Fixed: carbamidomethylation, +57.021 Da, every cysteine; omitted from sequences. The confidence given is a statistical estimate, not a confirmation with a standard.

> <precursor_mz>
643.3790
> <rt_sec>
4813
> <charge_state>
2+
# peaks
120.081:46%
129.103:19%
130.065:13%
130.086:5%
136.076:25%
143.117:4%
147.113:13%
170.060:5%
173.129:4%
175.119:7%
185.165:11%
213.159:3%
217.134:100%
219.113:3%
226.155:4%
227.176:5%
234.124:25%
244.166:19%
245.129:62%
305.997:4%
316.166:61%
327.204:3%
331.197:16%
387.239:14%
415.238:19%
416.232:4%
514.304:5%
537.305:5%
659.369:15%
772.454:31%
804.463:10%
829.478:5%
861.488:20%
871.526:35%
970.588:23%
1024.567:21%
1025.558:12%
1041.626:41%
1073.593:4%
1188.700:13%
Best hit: PFAVVLNTLSPK
Est. probability: 99%
Other possibilities: none close
Formula: C61H100N14O16 | Monoisotopic mass: 1284.7442 Da | Explained intensity: 81% | Cleavages seen: 9 of 11 | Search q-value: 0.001 | Protein: Stage IV sporulation protein A (spoIVA, Q182W3) | Location: 181-192 | Species: Clostridioides difficile | Order taken from the database: N7-L9
Assignments: 147.113 (y1); 244.166 (y2); 331.197 (y3); 659.369 (y6); 772.454 (y7); 871.526 (y8); 970.588 (y9); 1041.626 (y10); 1188.700 (y11); 245.129 (b2); 316.166 (b3); 415.238 (b4); 514.304 (b5); 129.103 (y1-18); 130.086 (y1-17); 226.155 (y2-18); 1024.567 (b10-18); 1025.558 (b10-17); 217.134 (a2); 387.239 (a4); 185.165 (int. VL-28); 213.159 (int. VL); 219.113 (int. FA); 327.204 (int. VLN); 120.081 (immonium F)

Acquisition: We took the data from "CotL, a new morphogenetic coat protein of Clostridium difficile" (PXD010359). The sample analysed here came from Clostridioides difficile 630. Recorded for this sample: strain: 630; material: spores; extract: total spore proteins, urea 8 M. The protease used was trypsin. The measurements used Q Exactive HF as the mass spectrometer and HCD for fragmentation.